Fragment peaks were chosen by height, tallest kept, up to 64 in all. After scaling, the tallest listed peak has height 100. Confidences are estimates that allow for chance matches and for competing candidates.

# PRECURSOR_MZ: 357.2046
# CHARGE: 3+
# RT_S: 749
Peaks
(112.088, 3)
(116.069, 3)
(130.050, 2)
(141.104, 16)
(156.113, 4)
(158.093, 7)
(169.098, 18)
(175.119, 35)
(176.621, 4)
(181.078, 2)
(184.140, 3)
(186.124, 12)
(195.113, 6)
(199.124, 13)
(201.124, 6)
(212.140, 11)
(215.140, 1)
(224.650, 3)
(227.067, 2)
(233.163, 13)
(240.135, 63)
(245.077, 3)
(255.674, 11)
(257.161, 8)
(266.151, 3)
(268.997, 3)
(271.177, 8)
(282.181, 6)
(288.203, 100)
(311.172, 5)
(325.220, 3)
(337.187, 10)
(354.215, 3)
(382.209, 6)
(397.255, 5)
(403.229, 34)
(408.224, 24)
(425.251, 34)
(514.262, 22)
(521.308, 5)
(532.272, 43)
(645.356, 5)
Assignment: [+57.0215]-AKPALEDLR
Match confidence: 50%
Next best: AK[+57.0215]PALEDLR, probability 20%
Same sequence; the site is what is uncertain.
Neutral mass: 1068.592 Da
Peak identities (first sequence): 112.088 [R-NH3 immonium]; 158.093 [y1-NH3]; 169.098 [b3-NH3^2+]; 175.119 [y1]; 227.067 [int ED-H2O]; 240.135 [b2-NH3]; 245.077 [int ED]; 257.161 [b2]; 271.177 [y2-NH3]; 282.181 [int PAL]; 288.203 [y2]; 337.187 [b3-NH3]; 354.215 [b3]; 397.255 [a4]; 403.229 [y3]; 408.224 [b4-NH3]; 425.251 [b4]; 514.262 [y4-H2O]; 521.308 [b5-NH3]; 532.272 [y4]; 645.356 [y5]

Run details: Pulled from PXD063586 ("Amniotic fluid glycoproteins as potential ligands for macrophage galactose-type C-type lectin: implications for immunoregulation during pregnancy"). Sampled organism(s): Homo sapiens. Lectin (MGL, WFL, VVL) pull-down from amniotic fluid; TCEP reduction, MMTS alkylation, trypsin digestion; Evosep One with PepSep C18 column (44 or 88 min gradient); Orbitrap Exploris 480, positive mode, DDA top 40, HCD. Sample conditions: material: amniotic fluid. The protein sample was treated with trypsin for digestion. The peptides were measured on Orbitrap Exploris 480.